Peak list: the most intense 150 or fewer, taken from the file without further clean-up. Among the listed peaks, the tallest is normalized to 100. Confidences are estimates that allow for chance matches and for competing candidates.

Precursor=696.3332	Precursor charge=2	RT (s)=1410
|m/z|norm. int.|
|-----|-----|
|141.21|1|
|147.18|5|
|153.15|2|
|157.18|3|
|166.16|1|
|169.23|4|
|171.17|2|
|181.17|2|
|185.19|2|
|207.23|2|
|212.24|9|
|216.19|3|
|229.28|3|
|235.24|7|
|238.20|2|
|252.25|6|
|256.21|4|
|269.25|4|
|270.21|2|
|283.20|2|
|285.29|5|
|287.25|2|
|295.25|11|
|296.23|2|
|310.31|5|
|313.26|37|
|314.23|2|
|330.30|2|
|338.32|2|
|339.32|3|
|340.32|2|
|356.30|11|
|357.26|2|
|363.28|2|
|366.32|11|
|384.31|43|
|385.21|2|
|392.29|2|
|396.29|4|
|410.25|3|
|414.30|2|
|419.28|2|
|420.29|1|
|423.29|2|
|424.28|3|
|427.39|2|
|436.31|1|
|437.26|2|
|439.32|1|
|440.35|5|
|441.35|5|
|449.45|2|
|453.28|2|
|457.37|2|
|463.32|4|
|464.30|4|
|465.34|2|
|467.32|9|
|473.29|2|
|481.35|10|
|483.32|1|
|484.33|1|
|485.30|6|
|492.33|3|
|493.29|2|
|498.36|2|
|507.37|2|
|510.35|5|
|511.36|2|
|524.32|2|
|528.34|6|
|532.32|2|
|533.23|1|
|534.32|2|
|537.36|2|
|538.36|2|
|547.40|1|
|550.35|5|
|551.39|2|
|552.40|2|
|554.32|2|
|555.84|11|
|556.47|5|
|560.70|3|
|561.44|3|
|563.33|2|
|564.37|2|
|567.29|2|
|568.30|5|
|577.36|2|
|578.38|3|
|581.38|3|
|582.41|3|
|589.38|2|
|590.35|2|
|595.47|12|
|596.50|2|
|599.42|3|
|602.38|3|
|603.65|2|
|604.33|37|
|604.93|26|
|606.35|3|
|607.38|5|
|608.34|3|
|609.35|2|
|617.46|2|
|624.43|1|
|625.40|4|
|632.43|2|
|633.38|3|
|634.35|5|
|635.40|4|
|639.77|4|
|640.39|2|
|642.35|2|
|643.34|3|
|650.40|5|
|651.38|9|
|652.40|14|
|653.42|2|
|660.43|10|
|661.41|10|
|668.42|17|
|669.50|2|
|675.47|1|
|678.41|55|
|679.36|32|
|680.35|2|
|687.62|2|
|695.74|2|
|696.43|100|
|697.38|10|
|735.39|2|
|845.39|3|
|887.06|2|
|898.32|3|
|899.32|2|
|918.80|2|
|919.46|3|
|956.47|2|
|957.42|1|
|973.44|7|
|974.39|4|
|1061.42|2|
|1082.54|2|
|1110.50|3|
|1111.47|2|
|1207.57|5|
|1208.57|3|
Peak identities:
mz,ion
147.18,y1 +K
310.31,y2 +Y
473.29,y3 +Y
602.38,y4 +E
845.39,y6 +QD
973.44,y7 +Q
1110.50,y8 +H
555.84,y8++
1207.57,y9 +P
604.33,y9++
185.19,b2 +LA
419.28,b4 +PH
675.47,b6 +QQ
919.46,b8 +DE
1082.54,b9 +Y
595.47,y9-H2O++
157.18,a2
974.39,y7 M+1
1111.47,y8 M+1
1208.57,y9 M+1
Call: LAPHQQDEYYK 0.90
Modifications: none
Error: +0.1 ppm
Cleavages seen: 9 of 10
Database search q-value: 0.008
Residues whose order the peaks leave open: L1-A2

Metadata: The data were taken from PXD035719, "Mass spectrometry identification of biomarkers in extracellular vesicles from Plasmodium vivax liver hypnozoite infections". Experimental condition: material: plasma extracellular vesicles. Digestion: trypsin. Acquired on Orbitrap Fusion Lumos with HCD. Fragment masses are of low resolution, good to about 0.5 m/z.